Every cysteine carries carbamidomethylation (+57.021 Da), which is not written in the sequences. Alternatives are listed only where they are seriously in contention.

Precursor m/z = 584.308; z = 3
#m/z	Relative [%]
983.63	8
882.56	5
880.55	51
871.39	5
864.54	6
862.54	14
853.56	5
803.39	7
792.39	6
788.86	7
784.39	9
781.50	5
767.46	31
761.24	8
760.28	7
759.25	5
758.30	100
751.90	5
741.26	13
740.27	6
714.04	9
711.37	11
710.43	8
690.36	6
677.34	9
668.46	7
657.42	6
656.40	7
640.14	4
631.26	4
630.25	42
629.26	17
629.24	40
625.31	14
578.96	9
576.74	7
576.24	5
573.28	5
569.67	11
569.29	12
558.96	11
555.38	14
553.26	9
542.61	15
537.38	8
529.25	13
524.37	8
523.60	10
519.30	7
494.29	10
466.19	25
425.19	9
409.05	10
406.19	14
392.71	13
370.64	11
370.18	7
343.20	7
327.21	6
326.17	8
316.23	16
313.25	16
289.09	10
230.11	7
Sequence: KIVLTPDLLEYMCR
Estimated probability: 90%
Modified residues: only the fixed ones
Chemical formula: C78H131N19O22S2
Explained intensity: 39%
Bonds covered: 6 of 13
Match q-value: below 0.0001
Peak annotations:
- y5-H2O^2, 370.64
- LEY internal, 406.19
- y3, 466.19
- b5-H2O, 537.38
- b5, 555.38
- y4, 629.26
- y5-H2O, 740.27
- y5-NH3, 741.26
- y5, 758.30
- b7, 767.46
- b8-H2O, 862.54
- y6, 871.39
- b8, 880.55

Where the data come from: Protease used: trypsin.